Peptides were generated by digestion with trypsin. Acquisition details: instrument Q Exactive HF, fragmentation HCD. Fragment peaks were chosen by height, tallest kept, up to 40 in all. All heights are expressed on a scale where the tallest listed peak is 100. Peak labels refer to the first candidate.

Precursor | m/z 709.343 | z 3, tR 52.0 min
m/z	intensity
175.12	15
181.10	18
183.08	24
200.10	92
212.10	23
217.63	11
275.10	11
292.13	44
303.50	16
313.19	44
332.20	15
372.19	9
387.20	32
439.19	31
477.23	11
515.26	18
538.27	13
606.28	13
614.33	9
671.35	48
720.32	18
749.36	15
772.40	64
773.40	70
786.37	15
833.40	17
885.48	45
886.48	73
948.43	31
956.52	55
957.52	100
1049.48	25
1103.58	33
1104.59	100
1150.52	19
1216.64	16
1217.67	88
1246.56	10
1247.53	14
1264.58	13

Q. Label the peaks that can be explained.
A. y4 477.23 | y5 606.28 | y6 720.32 | y7 833.40 | y8 948.43 | y9 1049.48 | y10 1150.52 | y11 1264.58 | b2 292.13 | b4 538.27 | b6 749.36 | y11-H2O 1246.56 | y11-NH3 1247.53 | y14-NH3(2+) 786.37 | b2-NH3 275.10

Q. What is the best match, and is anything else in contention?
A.
#1 YQFVPNINTTDLNENSEK: almost certain
Probable second peptide in the scan: AQLFALTGVQPDR (2+, m/z 708.39): y1 175.12 | b2 200.10 | b3 313.19 | y3 387.20 | y4 515.26 | y5 614.33 | y6 671.35 | y7 772.40 | y8 885.48 | y9 956.52 | y10 1103.58